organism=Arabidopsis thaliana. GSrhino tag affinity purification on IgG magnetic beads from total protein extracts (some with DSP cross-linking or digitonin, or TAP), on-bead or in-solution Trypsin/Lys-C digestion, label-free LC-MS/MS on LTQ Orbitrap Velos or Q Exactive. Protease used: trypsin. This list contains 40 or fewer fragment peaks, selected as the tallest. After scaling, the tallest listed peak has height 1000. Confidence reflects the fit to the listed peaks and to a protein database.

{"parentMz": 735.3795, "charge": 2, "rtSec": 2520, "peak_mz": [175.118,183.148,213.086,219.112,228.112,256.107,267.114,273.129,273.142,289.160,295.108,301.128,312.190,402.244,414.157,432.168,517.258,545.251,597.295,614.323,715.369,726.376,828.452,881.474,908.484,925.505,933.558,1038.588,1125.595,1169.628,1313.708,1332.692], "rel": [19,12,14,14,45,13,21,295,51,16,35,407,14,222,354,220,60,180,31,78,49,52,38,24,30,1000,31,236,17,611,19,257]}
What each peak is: 925.505 y9, 1169.628 y11, 301.128 b2, 414.157 b3-H2O, 1332.692 y12, 1038.588 y10, 402.244 y4, 432.168 b3, 545.251 b4, 614.323 y6, 517.258 a4, 726.376 precursor-H2O^2, 715.369 y7, 828.452 y8, 295.108 int(YM), 597.295 y6-NH3, 908.484 y9-NH3, 267.114 int(YM-CO), 175.118 y1, 289.160 y3, 312.190 int(PLT), 213.086 int(PD)
Proposed peptide: HYMLPLTPDLGGR [firm, 99%]
Elemental formula: C66H104N18O18S
Calculated mass: 1468.7497 Da
Precursor error: -3.6 ppm
Explained intensity: 88%
Taxon: Arabidopsis thaliana
Cleavage: one end was not made by the enzyme
Residues whose order the peaks leave open: P8-D9